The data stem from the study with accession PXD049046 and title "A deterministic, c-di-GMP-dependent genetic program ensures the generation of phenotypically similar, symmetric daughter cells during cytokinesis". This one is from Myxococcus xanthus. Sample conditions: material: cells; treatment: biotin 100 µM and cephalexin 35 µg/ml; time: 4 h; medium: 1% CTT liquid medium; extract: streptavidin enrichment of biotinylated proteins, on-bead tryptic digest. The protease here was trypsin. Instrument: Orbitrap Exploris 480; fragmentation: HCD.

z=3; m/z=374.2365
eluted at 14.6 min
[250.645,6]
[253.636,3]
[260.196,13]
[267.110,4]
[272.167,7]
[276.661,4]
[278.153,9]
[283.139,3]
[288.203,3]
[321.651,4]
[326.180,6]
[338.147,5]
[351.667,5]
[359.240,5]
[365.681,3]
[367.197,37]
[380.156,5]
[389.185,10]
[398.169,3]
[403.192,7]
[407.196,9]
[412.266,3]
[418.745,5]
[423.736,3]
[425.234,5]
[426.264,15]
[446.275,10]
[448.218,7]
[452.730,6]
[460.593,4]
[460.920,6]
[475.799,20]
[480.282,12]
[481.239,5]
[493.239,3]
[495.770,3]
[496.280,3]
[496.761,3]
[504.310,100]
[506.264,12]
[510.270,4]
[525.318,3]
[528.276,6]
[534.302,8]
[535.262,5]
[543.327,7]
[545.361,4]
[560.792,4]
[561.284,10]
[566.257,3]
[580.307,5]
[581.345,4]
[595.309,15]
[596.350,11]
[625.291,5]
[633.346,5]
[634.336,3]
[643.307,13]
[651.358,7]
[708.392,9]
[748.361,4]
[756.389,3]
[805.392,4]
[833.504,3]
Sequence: LGVVRPPVQR - fairly high, 90%
Modified residues: none
Chemical formula: C50H89N17O12
Monoisotopic mass: 1119.6877 Da
Precursor mass error: +0.0 ppm
Bonds covered: 4 of 9
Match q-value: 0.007
Precursor neutral mass: 1119.688 Da
Stretches of unproven order: V4-R5, P6-R10
Ions assigned:
GVVR internal: 412.266
y7++: 426.264
y8++: 475.799
y9++: 504.310
y5: 596.350
Likely co-fragmented peptide: DGNKLDLYGK, charge 3, m/z 374.86; its peaks: y3 367.197, y4 480.282, b5 528.276, y5 595.309, b6 643.307, y6 708.392, b7 756.389